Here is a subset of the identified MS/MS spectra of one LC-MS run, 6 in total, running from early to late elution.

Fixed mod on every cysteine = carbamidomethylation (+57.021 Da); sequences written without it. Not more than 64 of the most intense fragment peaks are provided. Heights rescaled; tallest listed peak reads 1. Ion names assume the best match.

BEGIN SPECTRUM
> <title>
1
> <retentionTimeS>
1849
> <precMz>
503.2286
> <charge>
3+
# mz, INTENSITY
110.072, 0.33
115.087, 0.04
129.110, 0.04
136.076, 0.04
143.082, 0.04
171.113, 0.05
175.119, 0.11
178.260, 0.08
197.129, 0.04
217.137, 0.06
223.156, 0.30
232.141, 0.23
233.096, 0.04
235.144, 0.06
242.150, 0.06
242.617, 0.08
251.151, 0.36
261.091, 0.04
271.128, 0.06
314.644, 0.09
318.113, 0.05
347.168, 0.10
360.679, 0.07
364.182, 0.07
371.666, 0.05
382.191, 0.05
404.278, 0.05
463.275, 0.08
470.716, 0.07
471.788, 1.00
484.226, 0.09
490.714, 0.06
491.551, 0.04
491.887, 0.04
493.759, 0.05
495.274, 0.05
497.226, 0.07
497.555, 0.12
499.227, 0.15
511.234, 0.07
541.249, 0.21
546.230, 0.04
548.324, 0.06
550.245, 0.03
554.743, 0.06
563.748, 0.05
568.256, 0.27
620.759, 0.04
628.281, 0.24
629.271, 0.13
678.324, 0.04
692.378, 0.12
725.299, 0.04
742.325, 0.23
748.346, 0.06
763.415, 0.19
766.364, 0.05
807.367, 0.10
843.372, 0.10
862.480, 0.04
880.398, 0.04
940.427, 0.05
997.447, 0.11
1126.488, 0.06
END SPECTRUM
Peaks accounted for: 110.072 -> imm(H); 175.119 -> y1; 223.156 -> a2; 232.141 -> y2; 233.096 -> internal ME-CO; 242.617 -> y4^2; 251.151 -> b2; 261.091 -> internal ME; 271.128 -> y5^2; 314.644 -> y6^2; 318.113 -> internal MEG; 347.168 -> y3; 364.182 -> b3-H2O; 371.666 -> y7^2; 382.191 -> b3; 470.716 -> y9^2; 484.226 -> y4; 490.714 -> y10-NH3^2; 497.226 -> p-H2O^3; 497.555 -> p-NH3^3; 499.227 -> y10^2; 511.234 -> b4; 541.249 -> y5; 550.245 -> b5-H2O; 554.743 -> y11-H2O^2; 563.748 -> y11^2; 568.256 -> b5; 620.759 -> y12-NH3^2; 628.281 -> y6; 629.271 -> y12^2; 725.299 -> y7-NH3; 742.325 -> y7; 748.346 -> b7-H2O; 766.364 -> b7; 843.372 -> y8; 880.398 -> b8; 940.427 -> y9; 997.447 -> y10; 1126.488 -> y11
Top hit: HLMEGPTNSGHDGR
ID confidence: firm
Bond coverage: 12 of 13 | Observed mass: 1506.664 Da | Stretches of unproven order: H1-L2

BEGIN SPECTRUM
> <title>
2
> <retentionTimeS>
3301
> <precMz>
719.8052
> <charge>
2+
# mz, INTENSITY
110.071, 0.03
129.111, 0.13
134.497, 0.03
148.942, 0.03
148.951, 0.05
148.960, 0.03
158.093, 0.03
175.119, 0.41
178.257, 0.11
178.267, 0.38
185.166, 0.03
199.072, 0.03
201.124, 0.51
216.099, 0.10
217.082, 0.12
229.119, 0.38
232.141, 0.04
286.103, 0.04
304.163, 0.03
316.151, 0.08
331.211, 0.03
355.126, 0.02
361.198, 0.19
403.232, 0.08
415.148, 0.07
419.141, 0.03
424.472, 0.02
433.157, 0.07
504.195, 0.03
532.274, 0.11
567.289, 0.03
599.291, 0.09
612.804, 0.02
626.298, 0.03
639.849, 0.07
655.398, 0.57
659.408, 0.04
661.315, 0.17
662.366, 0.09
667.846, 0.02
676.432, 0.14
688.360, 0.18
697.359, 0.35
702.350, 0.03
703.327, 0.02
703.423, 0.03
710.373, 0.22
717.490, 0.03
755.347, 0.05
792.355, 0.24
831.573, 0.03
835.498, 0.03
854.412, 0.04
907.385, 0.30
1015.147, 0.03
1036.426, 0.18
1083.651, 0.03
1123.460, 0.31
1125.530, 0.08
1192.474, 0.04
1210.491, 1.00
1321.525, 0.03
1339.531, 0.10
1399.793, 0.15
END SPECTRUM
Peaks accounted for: 158.093 -> y1-NH3; 175.119 -> y1; 199.072 -> internal ES-H2O; 201.124 -> a2; 217.082 -> internal ES; 229.119 -> b2; 304.163 -> y2; 316.151 -> b3; 403.232 -> y3; 419.141 -> internal SSED; 433.157 -> internal ESSE; 532.274 -> y4; 661.315 -> y5; 792.355 -> y6; 907.385 -> y7; 1036.426 -> y8; 1123.460 -> y9; 1192.474 -> y10-H2O; 1210.491 -> y10; 1321.525 -> y11-H2O; 1339.531 -> y11
Top hit: VESSEDMEEVER
ID confidence: firm
Bond coverage: 11 of 11 | Observed mass: 1437.596 Da | Stretches of unproven order: none

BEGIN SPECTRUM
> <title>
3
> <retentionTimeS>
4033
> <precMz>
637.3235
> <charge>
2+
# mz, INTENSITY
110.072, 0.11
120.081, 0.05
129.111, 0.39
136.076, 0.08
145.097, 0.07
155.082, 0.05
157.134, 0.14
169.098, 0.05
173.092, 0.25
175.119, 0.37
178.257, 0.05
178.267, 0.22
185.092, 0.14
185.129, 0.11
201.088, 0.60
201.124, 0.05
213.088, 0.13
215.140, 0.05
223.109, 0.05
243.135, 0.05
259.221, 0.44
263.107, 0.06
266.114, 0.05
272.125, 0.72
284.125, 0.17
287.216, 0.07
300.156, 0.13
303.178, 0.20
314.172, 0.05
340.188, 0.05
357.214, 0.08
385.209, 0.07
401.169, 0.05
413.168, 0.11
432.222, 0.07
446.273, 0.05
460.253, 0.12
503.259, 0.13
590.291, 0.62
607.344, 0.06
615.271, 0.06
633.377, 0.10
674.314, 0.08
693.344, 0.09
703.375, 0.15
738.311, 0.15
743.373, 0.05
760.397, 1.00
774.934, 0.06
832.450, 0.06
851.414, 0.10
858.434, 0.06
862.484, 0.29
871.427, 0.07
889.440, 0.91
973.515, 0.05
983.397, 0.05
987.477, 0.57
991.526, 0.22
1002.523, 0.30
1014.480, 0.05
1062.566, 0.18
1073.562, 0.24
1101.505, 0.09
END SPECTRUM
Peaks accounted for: 157.134 -> internal AL-CO; 173.092 -> a2; 175.119 -> y1; 185.129 -> internal AL; 201.088 -> b2; 201.124 -> internal IS; 215.140 -> internal LE-CO; 243.135 -> internal LE; 272.125 -> b3; 300.156 -> internal LEG; 303.178 -> y2; 314.172 -> internal EAL; 357.214 -> a4; 385.209 -> b4; 432.222 -> y3; 503.259 -> y4; 590.291 -> y5; 703.375 -> y6; 743.373 -> y7-NH3; 760.397 -> y7; 871.427 -> y8-H2O; 889.440 -> y8; 1002.523 -> y9; 1073.562 -> y10
Top hit: AEALEGISAEQR
ID confidence: firm
Bond coverage: 10 of 11 | Observed mass: 1272.632 Da | Stretches of unproven order: A1-E2

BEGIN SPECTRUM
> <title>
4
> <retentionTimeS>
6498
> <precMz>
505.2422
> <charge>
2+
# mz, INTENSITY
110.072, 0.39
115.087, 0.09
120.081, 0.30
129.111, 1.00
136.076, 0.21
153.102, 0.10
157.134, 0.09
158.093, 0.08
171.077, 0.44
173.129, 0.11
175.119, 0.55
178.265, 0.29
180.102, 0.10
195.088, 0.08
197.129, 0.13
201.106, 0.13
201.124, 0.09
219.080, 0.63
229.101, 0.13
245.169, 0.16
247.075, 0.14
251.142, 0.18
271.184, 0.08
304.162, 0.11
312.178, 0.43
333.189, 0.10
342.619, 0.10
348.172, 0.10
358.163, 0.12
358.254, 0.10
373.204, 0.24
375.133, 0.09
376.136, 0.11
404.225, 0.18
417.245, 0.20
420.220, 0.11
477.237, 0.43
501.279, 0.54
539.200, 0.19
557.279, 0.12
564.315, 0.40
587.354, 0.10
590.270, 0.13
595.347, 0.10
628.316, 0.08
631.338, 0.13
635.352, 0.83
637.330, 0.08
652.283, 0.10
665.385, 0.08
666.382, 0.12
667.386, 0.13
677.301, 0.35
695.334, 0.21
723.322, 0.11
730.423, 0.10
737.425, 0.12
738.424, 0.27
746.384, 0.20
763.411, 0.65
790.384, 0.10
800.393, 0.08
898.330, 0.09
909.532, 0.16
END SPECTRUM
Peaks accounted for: 120.081 -> imm(F); 158.093 -> y1-NH3; 175.119 -> y1; 219.080 -> a2; 247.075 -> b2; 304.162 -> y2; 373.204 -> y6-H2O^2; 375.133 -> b3; 417.245 -> y3; 564.315 -> y4; 635.352 -> y5; 746.384 -> y6-NH3; 763.411 -> y6
Top hit: DMQAFLER
ID confidence: firm
Bond coverage: 6 of 7 | Observed mass: 1008.470 Da | Stretches of unproven order: D1-M2

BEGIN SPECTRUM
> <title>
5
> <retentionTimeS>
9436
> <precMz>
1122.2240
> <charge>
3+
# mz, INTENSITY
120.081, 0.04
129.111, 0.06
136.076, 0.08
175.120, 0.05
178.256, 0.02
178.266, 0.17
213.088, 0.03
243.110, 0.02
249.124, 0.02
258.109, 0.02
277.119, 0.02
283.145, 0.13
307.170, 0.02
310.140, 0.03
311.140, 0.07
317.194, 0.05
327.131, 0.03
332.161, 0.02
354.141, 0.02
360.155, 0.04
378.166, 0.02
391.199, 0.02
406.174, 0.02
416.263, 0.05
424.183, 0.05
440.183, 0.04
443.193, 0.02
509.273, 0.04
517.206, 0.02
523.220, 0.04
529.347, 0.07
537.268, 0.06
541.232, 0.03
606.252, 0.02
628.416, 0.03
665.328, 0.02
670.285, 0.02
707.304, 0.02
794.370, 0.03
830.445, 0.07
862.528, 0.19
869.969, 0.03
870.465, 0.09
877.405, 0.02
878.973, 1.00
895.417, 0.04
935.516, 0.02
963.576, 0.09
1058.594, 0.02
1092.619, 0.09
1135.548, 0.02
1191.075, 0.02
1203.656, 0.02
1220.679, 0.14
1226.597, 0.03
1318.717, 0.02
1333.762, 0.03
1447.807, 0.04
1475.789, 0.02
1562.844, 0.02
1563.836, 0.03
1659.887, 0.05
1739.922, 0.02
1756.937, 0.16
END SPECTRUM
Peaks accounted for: 120.081 -> imm(F); 136.076 -> imm(Y); 175.120 -> y1; 213.088 -> internal PD; 243.110 -> internal QN; 249.124 -> internal TF; 258.109 -> internal EQ; 277.119 -> internal FE; 283.145 -> a2; 310.140 -> internal PPD; 311.140 -> b2; 317.194 -> y3; 327.131 -> internal PDN; 360.155 -> internal FET-H2O; 378.166 -> internal FET; 391.199 -> internal NYL; 406.174 -> internal QNY; 416.263 -> y4; 424.183 -> internal PPDN; 440.183 -> b3; 443.193 -> internal AEQN; 523.220 -> b4-H2O; 529.347 -> y5; 537.268 -> internal PPDNI; 541.232 -> b4; 628.416 -> y6; 665.328 -> internal PPDNIQ; 670.285 -> b5-H2O; 830.445 -> y15^2; 862.528 -> y8; 869.969 -> y16-H2O^2; 870.465 -> y16-NH3^2; 878.973 -> y16^2; 935.516 -> y17^2; 963.576 -> y9; 1092.619 -> y10; 1203.656 -> y11-NH3; 1220.679 -> y11; 1333.762 -> y12; 1447.807 -> y13; 1562.844 -> y14; 1563.836 -> y14+i; 1659.887 -> y15; 1739.922 -> y16-NH3; 1756.937 -> y16
Top hit: YFETFTTAEQNYLPPDNIQETPHVIVAAR
ID confidence: firm
Bond coverage: 18 of 28 | Observed mass: 3363.650 Da | Stretches of unproven order: Y1-F2, F5-Y12, P22-H23

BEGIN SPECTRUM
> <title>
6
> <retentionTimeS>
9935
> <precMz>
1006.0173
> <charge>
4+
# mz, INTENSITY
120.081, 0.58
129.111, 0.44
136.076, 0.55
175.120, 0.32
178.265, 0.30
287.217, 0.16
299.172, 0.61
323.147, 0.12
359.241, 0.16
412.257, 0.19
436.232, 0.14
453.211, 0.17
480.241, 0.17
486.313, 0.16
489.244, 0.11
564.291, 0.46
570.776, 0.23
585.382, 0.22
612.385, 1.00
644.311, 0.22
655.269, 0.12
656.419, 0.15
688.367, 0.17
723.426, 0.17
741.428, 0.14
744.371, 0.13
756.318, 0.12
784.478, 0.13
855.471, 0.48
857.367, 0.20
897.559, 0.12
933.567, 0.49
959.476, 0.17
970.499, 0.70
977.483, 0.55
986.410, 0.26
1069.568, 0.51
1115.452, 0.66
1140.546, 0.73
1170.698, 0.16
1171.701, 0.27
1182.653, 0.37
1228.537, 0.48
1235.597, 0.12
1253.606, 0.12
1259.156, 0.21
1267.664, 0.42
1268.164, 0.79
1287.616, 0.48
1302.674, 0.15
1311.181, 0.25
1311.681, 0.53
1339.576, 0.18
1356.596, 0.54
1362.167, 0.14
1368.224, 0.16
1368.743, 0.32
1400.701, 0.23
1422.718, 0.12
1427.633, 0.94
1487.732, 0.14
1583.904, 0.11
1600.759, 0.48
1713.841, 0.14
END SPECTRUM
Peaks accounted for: 120.081 -> imm(F); 136.076 -> imm(Y); 175.120 -> y1; 323.147 -> b3; 359.241 -> y3; 436.232 -> b4; 453.211 -> internal VESH; 480.241 -> b10-H2O^2; 489.244 -> b10^2; 564.291 -> b5; 570.776 -> b11^2; 612.385 -> y6; 644.311 -> b12^2; 741.428 -> y7; 744.371 -> b14^2; 855.471 -> y8; 959.476 -> b10-H2O; 970.499 -> y9; 977.483 -> b10; 1069.568 -> y10; 1140.546 -> b11; 1182.653 -> y11; 1259.156 -> y24-NH3^2; 1267.664 -> y24^2; 1268.164 -> y24^2+i; 1287.616 -> b12; 1302.674 -> y25-NH3^2; 1311.181 -> y25^2; 1311.681 -> y25^2+i; 1362.167 -> b26-NH3^2; 1368.743 -> y13; 1400.701 -> b13; 1487.732 -> b14; 1713.841 -> b16
Top hit: NAHLQPTGSAYFISPETTAVESHTLSVLVDNEPGVLAR
ID confidence: good
Bond coverage: 18 of 37 | Observed mass: 4020.040 Da | Stretches of unproven order: N1-H3, P6-A10, P15-E16, T17-L25, S26-V27, P33-V35, L36-A37

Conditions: Species sampled: Rhizobium etli CFN 42. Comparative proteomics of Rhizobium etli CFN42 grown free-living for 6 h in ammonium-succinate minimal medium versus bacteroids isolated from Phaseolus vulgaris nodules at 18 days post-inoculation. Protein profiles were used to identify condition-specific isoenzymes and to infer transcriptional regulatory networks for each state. Protease: trypsin. Fragmentation: HCD; instrument: LTQ.